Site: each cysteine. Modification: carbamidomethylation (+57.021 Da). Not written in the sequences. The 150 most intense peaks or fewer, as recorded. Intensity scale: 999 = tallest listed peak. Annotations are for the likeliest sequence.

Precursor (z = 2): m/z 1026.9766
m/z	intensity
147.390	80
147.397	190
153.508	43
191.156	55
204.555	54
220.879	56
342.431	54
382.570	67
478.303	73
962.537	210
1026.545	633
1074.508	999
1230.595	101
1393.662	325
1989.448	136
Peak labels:
y9	1074.508
y11 +GV	1230.595
y12 +Y	1393.662
Assignment: YFSYVYGVPDCATVQQR (prob. 60%); alternatively other (prob. 40%)

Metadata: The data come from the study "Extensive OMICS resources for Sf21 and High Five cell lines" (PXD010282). Species in the dataset: Spodoptera frugiperda and Trichoplusia ni. The sample: strain: High Five; material: cells; extract: tryptic peptides, high pH reversed-phase prefractionated; method: MaxQuant Andromeda peak list, HCD FTMS. Proteins were cut into peptides with trypsin. Fragment peaks have been charge-reduced to 1+ wherever their charge could be determined.